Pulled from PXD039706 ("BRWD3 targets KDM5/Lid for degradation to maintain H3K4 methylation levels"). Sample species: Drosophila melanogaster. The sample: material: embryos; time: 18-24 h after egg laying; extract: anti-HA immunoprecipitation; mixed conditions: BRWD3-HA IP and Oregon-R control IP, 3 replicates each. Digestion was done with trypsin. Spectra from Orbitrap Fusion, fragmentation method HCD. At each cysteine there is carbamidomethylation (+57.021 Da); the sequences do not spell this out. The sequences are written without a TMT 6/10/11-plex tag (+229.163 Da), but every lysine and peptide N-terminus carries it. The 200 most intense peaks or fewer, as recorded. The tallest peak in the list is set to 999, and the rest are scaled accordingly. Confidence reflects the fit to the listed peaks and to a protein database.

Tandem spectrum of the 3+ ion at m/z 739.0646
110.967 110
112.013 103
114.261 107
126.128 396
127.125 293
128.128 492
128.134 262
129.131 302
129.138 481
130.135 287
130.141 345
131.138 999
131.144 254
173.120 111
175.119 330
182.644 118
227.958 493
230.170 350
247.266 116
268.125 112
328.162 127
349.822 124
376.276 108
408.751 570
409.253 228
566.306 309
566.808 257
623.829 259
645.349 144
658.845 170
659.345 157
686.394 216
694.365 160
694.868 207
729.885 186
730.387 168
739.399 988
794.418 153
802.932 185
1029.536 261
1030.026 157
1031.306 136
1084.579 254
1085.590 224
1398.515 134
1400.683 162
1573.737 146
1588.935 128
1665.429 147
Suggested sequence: GKGDAEDGGAAAAGQVAGVR
Estimated confidence: highly likely
PTMs: only the fixed ones | Cleavages seen: 7 of 19 | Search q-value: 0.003 | From protein: U5 small nuclear ribonucleoprotein 200 kDa helicase (Brr2, Q9VUV9) | Order not shown by the fragments: G1-D4, A5-D7, G8-A10, G14-V19
Marked peaks: 131.138 (reporter ion) | 408.751 (b(4)^2) | 128.128 (reporter ion) | 129.138 (reporter ion) | 126.128 (reporter ion) | 230.170 (tag ion) | 130.141 (reporter ion) | 175.119 (y(1)) | 566.306 (b(7)^2) | 129.131 (reporter ion) | 127.125 (reporter ion) | 130.135 (reporter ion) | 128.134 (reporter ion) | 566.808 (b(7)^2+i) | 131.144 (reporter ion) | 1084.579 (y(13)) | 409.253 (b(4)^2+i) | 1085.590 (y(13)+i) | 686.394 (y(7)) | 694.868 (b(11)^2+i) | 729.885 (b(12)^2) | 658.845 (b(10)^2) | 730.387 (b(12)^2+i) | 694.365 (b(11)^2) | 659.345 (b(10)^2+i) | 328.162 (AAGQ internal)